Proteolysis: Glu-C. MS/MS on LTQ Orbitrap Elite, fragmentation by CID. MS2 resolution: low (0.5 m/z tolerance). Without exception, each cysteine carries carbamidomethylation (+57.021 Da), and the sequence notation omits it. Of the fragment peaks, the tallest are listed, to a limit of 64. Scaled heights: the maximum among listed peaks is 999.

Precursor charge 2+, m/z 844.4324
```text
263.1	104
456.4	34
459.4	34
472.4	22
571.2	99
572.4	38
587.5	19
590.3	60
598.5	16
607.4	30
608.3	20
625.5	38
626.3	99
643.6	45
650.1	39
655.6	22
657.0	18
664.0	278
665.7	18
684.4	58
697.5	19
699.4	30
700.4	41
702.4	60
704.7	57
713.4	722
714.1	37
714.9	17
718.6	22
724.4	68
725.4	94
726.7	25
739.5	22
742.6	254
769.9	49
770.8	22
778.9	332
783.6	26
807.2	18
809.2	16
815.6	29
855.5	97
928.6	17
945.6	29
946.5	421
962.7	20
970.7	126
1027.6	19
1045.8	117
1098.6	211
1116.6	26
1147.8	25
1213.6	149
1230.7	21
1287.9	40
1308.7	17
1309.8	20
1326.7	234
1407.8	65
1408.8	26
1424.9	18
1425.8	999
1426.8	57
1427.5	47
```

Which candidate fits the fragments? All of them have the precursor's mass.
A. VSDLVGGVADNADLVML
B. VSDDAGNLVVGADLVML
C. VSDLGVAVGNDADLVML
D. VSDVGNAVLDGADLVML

Option D. Counting the matched b and y ions gives 8 for A, 9 for B, 9 for C and 18 for D.

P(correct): 99%
Marked peaks:
m/z 1425.8: b15
m/z 946.5: y9
m/z 742.6: b8 or y15-H2O(2+)
m/z 1326.7: b14
m/z 1098.6: b12
m/z 1213.6: b13
m/z 970.7: b10
m/z 1045.8: y10
m/z 263.1: y2
m/z 626.3: b7-NH3
m/z 855.5: b9
m/z 725.4: b8-NH3
m/z 724.4: b8-H2O
m/z 1407.8: b15-H2O
m/z 590.3: y5
m/z 1426.8: b15+i
m/z 700.4: y7-H2O
m/z 625.5: b7-H2O
m/z 815.6: y8-H2O
m/z 1116.6: y11
m/z 718.6: y7
m/z 1230.7: y12
m/z 1308.7: b14-H2O